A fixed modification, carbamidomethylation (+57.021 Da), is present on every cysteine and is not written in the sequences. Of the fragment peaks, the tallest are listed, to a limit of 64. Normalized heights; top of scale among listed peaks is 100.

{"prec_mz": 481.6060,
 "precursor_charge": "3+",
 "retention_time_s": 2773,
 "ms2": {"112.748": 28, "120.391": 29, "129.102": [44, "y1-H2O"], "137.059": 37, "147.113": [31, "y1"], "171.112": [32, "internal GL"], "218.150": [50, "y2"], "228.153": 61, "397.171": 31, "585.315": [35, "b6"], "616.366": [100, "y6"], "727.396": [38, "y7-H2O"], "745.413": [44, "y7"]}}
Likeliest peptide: AKAWAGLEGLDLAK, strong, 90%
Share of listed intensity explained: 67% | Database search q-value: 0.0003 | Taxon: Caulobacter vibrioides

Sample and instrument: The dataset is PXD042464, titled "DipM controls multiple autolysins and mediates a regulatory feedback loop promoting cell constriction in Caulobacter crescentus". Origin (species): Caulobacter vibrioides. Experimental condition: strain: NA1000 derivative; material: cells; extract: anti-FLAG co-immunoprecipitation after formaldehyde crosslinking. Digestion protease: trypsin. Peptides were fragmented with HCD and the spectra were recorded on Q Exactive Plus.